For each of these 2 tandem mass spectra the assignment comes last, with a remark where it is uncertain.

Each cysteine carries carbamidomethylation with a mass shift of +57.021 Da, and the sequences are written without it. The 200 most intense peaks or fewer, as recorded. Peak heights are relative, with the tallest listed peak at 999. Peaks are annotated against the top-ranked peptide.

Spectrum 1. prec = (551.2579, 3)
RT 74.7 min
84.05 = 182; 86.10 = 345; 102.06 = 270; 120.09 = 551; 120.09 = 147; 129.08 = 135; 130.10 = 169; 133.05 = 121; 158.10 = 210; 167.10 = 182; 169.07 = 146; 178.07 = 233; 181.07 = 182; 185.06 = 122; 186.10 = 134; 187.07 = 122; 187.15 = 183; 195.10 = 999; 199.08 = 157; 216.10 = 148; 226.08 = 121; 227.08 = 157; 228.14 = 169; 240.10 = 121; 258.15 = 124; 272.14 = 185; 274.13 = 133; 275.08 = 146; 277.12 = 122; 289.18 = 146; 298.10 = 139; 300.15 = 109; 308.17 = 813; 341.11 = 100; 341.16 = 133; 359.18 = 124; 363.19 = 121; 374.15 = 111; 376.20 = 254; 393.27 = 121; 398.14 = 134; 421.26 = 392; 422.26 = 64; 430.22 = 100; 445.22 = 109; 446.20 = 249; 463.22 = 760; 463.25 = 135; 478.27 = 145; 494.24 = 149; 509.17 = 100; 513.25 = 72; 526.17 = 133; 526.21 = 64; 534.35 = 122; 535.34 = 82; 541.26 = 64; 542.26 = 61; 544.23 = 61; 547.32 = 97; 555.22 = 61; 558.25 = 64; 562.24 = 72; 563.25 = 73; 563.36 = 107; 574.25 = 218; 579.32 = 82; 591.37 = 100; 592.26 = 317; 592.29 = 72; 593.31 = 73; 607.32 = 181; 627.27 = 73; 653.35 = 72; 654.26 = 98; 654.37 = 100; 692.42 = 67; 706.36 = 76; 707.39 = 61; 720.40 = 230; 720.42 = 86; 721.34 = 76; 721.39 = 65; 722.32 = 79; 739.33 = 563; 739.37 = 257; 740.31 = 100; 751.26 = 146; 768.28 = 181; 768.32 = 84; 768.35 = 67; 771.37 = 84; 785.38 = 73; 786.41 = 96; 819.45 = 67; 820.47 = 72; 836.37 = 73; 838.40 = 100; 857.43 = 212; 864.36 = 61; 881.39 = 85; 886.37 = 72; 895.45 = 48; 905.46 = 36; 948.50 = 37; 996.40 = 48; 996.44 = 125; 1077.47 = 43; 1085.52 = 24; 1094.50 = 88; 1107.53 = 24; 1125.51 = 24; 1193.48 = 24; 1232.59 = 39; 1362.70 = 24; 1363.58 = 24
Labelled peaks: 363.19: y_3, 494.24: y_4, 654.26: y_5, 768.28: y_6, 881.39: y_7, 1094.50: y_9, 1193.48: y_10, 186.10: b_2, 558.25: b_5, 771.37: b_7, 129.08: y_1-H2O, 130.10: y_1-NH3, 258.15: y_2-H2O, 751.26: y_6-NH3, 864.36: y_7-NH3, 1077.47: y_9-NH3, 169.07: b_2-NH3, 541.26: b_5-NH3, 158.10: a_2, 86.10: Imm-L/I
Interpretation: GQICVNVLNCMSEK [probable, 90%]
Mods: only the fixed ones; Theoretical neutral mass: 1650.7528 Da; Error: -0.6 ppm; Backbone bonds with an ion: 8 of 13

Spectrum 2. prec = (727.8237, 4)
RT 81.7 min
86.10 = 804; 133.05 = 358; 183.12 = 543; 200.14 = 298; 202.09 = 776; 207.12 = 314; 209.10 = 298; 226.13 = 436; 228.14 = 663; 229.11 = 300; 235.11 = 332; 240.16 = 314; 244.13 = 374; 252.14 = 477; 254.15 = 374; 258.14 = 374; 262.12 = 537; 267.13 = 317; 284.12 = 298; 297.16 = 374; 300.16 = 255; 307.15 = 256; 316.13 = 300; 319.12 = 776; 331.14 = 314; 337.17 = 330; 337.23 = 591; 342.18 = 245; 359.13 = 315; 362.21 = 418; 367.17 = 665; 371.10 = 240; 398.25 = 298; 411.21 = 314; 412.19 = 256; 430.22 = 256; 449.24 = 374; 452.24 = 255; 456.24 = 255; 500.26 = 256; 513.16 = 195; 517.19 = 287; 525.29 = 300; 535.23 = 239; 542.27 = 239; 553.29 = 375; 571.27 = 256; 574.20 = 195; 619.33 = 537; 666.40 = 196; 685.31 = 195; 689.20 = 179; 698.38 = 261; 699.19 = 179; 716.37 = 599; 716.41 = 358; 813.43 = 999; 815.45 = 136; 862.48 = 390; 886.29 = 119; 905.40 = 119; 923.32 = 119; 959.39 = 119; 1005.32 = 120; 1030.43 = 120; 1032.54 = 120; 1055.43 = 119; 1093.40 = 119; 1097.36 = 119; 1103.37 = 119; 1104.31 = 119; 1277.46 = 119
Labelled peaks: 698.38: y_13++, 815.45: y_15++, 1103.37: y_20++, 517.19: b_5, 1032.54: b_10, 923.32: b_17++, 200.14: y_2-H2O, 183.12: b_2-H2O, 500.26: b_5-NH3, 571.27: b_6-NH3, 685.31: b_7-H2O, 86.10: Imm-L/I
Interpretation: SISDNADEEAN[Deamidated]MSFDAFLEKSAQTSAK with an M+1 precursor [unlikely, 25%]; or SISDNADEEANMSFDAFLEKSAQTSAK with an M+2 precursor [unlikely, 20%]; or SISDNADEEANMSFDAFLEKSAQ[Deamidated]TSAK with an M+1 precursor [unlikely, 10%]

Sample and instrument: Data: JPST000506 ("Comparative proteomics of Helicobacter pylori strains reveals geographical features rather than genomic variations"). The study profiles the whole proteomes of 7 Helicobacter pylori strains by LC-MS/MS. It searches the data against a non-redundant tryptic peptide database built from 52 sequenced H. pylori genomes, so that strains without a sequenced genome can also be analysed. Strains are clustered by proteome profile and compared with genome-based clustering, and phosphorylation sites are identified. Recorded for this sample: organism: Helicobacter pylori. The proteins had been digested by trypsin. Fragment m/z values are accurate only to about 0.5.